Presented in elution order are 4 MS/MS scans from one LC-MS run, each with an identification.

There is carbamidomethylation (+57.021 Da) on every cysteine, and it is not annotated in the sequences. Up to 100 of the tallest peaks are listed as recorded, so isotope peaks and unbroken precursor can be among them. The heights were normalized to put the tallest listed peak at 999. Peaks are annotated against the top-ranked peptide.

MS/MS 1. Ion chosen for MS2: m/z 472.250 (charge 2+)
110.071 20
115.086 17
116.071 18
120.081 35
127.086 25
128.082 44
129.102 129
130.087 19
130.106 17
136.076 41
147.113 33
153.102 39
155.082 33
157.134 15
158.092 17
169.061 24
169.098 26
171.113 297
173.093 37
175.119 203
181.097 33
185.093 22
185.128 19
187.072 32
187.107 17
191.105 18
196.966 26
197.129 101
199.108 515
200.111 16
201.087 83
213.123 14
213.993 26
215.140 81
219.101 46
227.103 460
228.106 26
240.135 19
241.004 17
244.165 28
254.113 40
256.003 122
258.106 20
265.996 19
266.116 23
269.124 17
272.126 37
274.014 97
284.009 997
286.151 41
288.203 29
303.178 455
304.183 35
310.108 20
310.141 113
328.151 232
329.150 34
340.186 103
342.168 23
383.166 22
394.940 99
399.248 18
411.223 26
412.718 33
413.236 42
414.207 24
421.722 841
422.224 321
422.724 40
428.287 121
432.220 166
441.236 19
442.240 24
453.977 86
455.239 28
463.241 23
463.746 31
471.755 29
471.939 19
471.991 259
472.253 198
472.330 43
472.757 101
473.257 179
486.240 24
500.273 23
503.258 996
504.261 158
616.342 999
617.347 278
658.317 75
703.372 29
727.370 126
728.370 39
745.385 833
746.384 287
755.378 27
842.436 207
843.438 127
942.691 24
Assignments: [(175.119, "y1"), (303.178, "y2"), (432.220, "y3"), (503.258, "y4"), (616.342, "y5"), (745.385, "y6"), (842.436, "y7"), (421.722, "y7++"), (199.108, "b2"), (328.151, "b3"), (441.236, "b4"), (158.092, "y1-NH3"), (286.151, "y2-NH3"), (414.207, "y3-H2O"), (727.370, "y6-H2O"), (412.718, "y7-H2O++"), (181.097, "b2-H2O"), (310.141, "b3-H2O"), (171.113, "a2"), (463.241, "p-H2O++"), (157.134, "int. IA-CO"), (173.093, "int. AE-CO"), (185.128, "int. IA"), (201.087, "int. AE"), (227.103, "int. PE"), (340.186, "int. PEI"), (411.223, "int. PEIA"), (200.111, "b2 isotope"), (228.106, "int. PE isotope"), (304.183, "y2 isotope"), (422.224, "y7++ isotope"), (422.724, "y7++ 2nd isotope"), (504.261, "y4 isotope"), (617.347, "y5 isotope"), (728.370, "y6-H2O isotope"), (746.384, "y6 isotope"), (843.438, "y7 isotope")]
Peptide matches:
* TPEIAEQR [strong, 90%]

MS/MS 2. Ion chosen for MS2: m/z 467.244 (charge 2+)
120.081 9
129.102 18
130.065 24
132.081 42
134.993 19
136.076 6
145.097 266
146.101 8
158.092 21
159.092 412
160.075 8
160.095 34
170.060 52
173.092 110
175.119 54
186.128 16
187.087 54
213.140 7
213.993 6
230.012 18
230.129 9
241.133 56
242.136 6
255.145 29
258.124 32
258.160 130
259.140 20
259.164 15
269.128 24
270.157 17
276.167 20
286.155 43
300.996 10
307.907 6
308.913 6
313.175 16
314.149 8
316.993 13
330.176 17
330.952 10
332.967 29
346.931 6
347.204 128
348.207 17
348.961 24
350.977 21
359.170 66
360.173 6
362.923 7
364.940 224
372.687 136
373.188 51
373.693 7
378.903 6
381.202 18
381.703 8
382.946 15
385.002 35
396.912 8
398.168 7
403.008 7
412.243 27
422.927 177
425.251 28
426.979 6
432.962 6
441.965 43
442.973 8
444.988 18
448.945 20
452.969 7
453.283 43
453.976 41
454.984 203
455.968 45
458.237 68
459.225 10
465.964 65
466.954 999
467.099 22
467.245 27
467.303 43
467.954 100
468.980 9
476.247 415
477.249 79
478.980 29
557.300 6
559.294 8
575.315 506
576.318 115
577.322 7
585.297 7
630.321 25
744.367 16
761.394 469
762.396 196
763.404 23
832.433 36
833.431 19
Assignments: [(175.119, "y1"), (276.167, "y2"), (347.204, "y3"), (476.247, "y4"), (575.315, "y5"), (761.394, "y6"), (381.202, "y6++"), (832.433, "y7"), (173.092, "b2"), (359.170, "b3"), (458.237, "b4"), (158.092, "y1-NH3"), (259.140, "y2-NH3"), (330.176, "y3-NH3"), (557.300, "y5-H2O"), (744.367, "y6-NH3"), (372.687, "y6-NH3++"), (145.097, "a2"), (467.245, "p++"), (230.129, "int. AW-CO"), (258.124, "int. AW"), (258.160, "int. WV-CO"), (286.155, "int. WV"), (159.092, "immonium W"), (146.101, "a2 isotope"), (160.095, "immonium W isotope"), (259.164, "int. WV-CO isotope"), (348.207, "y3 isotope"), (360.173, "b3 isotope"), (373.188, "y6-NH3++ isotope"), (373.693, "y6-NH3++ 2nd isotope"), (381.703, "y6++ isotope"), (477.249, "y4 isotope"), (576.318, "y5 isotope"), (577.322, "y5 2nd isotope"), (762.396, "y6 isotope"), (763.404, "y6 2nd isotope"), (833.431, "y7 isotope")]
Peptide matches:
* TAWVEATR [very strong, 99%]

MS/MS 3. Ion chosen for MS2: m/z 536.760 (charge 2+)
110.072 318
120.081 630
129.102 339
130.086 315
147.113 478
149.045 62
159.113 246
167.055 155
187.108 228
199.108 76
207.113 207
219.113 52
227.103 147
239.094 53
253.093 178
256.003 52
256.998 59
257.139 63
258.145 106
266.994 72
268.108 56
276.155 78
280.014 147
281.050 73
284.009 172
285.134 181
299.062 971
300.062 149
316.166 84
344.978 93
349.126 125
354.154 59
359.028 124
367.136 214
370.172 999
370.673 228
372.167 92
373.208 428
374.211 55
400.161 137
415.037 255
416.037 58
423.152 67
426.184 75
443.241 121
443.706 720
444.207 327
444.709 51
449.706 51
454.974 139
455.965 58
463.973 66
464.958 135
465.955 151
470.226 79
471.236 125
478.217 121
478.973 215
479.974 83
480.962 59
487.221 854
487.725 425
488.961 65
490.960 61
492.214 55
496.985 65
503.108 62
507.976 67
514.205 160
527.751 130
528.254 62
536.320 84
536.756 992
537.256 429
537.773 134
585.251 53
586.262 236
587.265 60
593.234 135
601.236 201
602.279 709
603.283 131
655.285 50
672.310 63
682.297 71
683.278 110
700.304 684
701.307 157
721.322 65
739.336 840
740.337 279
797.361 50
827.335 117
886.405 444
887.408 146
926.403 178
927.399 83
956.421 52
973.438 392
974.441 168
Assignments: [(147.113, "y1"), (276.155, "y2"), (373.208, "y3"), (602.279, "y5"), (739.336, "y6"), (370.172, "y6++"), (886.405, "y7"), (443.706, "y7++"), (973.438, "y8"), (487.221, "y8++"), (187.108, "b2"), (471.236, "b4"), (586.262, "b5"), (700.304, "b6"), (797.361, "b7"), (926.403, "b8"), (129.102, "y1-H2O"), (130.086, "y1-NH3"), (258.145, "y2-H2O"), (470.226, "y4-NH3"), (585.251, "y5-NH3"), (721.322, "y6-H2O"), (478.217, "y8-H2O++"), (316.166, "b3-H2O"), (682.297, "b6-H2O"), (683.278, "b6-NH3"), (159.113, "a2"), (443.241, "a4"), (672.310, "a6"), (527.751, "p-H2O++"), (536.756, "p++"), (199.108, "int. PE-CO"), (227.103, "int. PE"), (253.093, "int. HD"), (257.139, "int. FH-CO"), (285.134, "int. FH"), (354.154, "int. SFH-H2O"), (367.136, "int. HDN"), (372.167, "int. SFH"), (400.161, "int. FHD"), (514.205, "int. FHDN"), (110.072, "immonium H"), (120.081, "immonium F"), (370.673, "y6++ isotope"), (374.211, "y3 isotope"), (444.207, "y7++ isotope"), (444.709, "y7++ 2nd isotope"), (487.725, "y8++ isotope"), (528.254, "p-H2O++ isotope"), (537.256, "p++ isotope"), (587.265, "b5 isotope"), (603.283, "y5 isotope"), (701.307, "b6 isotope"), (740.337, "y6 isotope"), (887.408, "y7 isotope"), (927.399, "b8 isotope"), (974.441, "y8 isotope")]
Peptide matches:
* VSFHDNPEK [very strong, 99%]

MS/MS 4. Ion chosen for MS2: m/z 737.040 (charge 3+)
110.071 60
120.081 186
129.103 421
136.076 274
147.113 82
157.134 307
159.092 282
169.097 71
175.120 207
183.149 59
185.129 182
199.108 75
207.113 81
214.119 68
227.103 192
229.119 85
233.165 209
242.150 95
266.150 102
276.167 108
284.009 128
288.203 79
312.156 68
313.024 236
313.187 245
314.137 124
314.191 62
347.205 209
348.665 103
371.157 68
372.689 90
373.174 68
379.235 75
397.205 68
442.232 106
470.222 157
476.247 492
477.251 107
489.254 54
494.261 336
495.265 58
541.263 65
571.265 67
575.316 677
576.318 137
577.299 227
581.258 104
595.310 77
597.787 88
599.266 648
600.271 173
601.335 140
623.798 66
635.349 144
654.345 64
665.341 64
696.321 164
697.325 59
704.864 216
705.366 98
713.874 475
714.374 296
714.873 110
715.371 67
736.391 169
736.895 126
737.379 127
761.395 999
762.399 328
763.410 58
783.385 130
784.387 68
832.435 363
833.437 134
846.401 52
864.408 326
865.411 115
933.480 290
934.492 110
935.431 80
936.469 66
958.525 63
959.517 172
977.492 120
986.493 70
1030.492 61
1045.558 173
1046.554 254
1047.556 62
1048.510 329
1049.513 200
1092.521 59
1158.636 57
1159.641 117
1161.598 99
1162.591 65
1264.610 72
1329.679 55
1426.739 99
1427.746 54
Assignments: [(175.120, "y1"), (276.167, "y2"), (347.205, "y3"), (476.247, "y4"), (575.316, "y5"), (761.395, "y6"), (832.435, "y7"), (933.480, "y8"), (1048.510, "y9"), (1329.679, "y12"), (665.341, "y12++"), (1426.739, "y13"), (713.874, "y13++"), (185.129, "b2"), (654.345, "b7"), (783.385, "b8"), (977.492, "b10"), (1161.598, "b12"), (372.689, "y6-NH3++"), (1030.492, "y9-H2O"), (704.864, "y13-H2O++"), (157.134, "a2"), (169.097, "int. PA"), (199.108, "int. PE-CO"), (227.103, "int. PE"), (229.119, "int. VE"), (266.150, "int. PPA"), (314.137, "int. PES"), (371.157, "int. PESG"), (373.174, "int. ESGV"), (379.235, "int. PPAL"), (470.222, "int. PESGV"), (494.261, "int. PPALD"), (595.310, "int. PPALDT"), (599.266, "int. PESGVE"), (159.092, "immonium W"), (477.251, "y4 isotope"), (495.265, "int. PPALD isotope"), (576.318, "y5 isotope"), (600.271, "int. PESGVE isotope"), (705.366, "y13-H2O++ isotope"), (714.374, "y13++ isotope"), (714.873, "y13++ 2nd isotope"), (715.371, "y13++ 3rd isotope"), (762.399, "y6 isotope"), (784.387, "b8 isotope"), (833.437, "y7 isotope"), (1049.513, "y9 isotope"), (1427.746, "y13 isotope")]
Peptide matches:
* AIPESGVEPPALDTAWVEATR [strong, 90%]

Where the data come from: The sample originates from Homo sapiens. The method of fragmentation was HCD.